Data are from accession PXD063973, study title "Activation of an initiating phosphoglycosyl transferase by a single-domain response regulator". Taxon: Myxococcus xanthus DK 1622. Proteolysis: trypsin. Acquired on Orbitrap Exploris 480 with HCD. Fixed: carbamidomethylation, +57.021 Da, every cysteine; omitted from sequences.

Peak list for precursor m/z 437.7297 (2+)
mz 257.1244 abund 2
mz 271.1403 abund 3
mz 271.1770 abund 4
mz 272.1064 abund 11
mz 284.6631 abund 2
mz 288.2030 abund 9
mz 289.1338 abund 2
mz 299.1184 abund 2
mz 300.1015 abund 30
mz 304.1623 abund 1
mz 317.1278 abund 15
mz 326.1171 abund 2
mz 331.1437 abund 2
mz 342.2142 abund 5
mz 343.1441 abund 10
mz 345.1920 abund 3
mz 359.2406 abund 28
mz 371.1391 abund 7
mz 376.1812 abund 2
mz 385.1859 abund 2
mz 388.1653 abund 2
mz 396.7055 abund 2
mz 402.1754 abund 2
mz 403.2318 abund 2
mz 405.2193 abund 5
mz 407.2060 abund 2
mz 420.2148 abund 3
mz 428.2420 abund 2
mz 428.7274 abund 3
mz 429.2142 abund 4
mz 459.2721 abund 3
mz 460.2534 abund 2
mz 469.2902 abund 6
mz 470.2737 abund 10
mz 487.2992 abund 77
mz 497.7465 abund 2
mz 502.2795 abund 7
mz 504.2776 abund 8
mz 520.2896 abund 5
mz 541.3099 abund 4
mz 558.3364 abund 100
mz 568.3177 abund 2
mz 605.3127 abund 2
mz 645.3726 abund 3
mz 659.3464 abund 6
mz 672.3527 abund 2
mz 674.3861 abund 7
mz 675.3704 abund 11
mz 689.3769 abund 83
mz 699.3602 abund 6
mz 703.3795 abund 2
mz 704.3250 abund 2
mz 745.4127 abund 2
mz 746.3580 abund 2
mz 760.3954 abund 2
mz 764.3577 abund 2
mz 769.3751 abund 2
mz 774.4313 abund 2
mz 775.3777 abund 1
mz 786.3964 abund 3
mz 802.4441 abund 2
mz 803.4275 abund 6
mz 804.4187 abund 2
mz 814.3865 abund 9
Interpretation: ANMAQAIR
Posterior probability: 99%
Modifications: none | Calculated monoisotopic mass: 873.4491 Da | Error: -4.8 ppm | Cleavages seen: 6 of 7 | Protein's organism: Myxococcus xanthus
Ions assigned: 288.2030: y2, 359.2406: y3, 487.2992: y4, 558.3364: y5, 689.3769: y6, 345.1920: y6²⁺, 803.4275: y7, 317.1278: b3, 388.1653: b4, 271.1770: y2-NH3, 342.2142: y3-NH3, 469.2902: y4-H2O, 470.2737: y4-NH3, 541.3099: y5-NH3, 672.3527: y6-NH3, 786.3964: y7-NH3, 299.1184: b3-H2O, 300.1015: b3-NH3, 371.1391: b4-NH3, 289.1338: a3, 428.7274: precursor-H2O²⁺, 429.2142: precursor-NH3²⁺, 271.1403: internal AQA, 331.1437: internal MAQ